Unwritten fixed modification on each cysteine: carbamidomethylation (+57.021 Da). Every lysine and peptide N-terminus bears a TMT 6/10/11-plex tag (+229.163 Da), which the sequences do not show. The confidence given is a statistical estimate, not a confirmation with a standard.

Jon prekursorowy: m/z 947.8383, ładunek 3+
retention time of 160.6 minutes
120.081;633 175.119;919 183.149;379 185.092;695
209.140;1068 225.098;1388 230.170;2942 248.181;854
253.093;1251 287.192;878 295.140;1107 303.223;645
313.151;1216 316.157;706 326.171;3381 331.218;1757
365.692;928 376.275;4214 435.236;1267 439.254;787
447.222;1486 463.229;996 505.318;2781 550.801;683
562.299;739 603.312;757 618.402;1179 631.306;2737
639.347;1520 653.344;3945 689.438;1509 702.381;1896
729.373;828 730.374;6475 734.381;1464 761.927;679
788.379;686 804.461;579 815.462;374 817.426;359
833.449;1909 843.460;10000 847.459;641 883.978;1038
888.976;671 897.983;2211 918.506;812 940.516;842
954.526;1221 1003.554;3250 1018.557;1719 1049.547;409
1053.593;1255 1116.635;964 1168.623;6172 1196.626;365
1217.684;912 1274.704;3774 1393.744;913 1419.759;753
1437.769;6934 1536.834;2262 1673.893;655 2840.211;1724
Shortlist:
1. GCP[Oxidation]AVLPIDHVYGTLGIVGATTTQR (0.75)
Neutral mass: 2840.493 Da
Peak annotations: y1 = 175.119 | int(P[Oxidation]A) = 185.092 | int(DH-28) = 225.098 | intact tag = 230.170 | int(DH) = 253.093 | b1 = 287.192 | int(PID) = 326.171 | int(LPID) = 439.254 | b2 = 447.222 | int(PIDH) = 463.229 | int(PIDHV) = 562.299 | a4 = 603.312 | b4 = 631.306 | b10^2 = 653.344 | a5 = 702.381 | b5 = 730.374 | y7 = 734.381 | a6 = 815.462 | y8 = 833.449 | b6 = 843.460 | b7 = 940.516 | y10 = 1003.554 | b8 = 1053.593 | y11 = 1116.635 | b9 = 1168.623 | y12 = 1217.684 | y13 = 1274.704 | y14-18 = 1419.759 | y14 = 1437.769 | y15 = 1536.834 | y16 = 1673.893

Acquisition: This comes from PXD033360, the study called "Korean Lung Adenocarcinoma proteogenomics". The sample originates from Homo sapiens. Proteogenomic study of lung adenocarcinoma in never-smokers lacking EGFR and ALK alterations, integrating genome, transcriptome and TMT-based proteome and phosphoproteome of tumors and adjacent normal tissue. Tumors were classified into proliferation, immune, angiogenesis and metabolism subgroups with distinct outcomes. Each run is one high-pH fraction of a TMT 10-plex set mixing several patients' samples. Sample details: material: lung tissue; clinical group: never-smoker lung adenocarcinoma without EGFR or ALK alteration; extract: tryptic peptides, high-pH reversed-phase fraction, global proteome; fraction: 14. Digestion of the proteins employed trypsin. The spectra come from Q Exactive, and fragmentation was by HCD.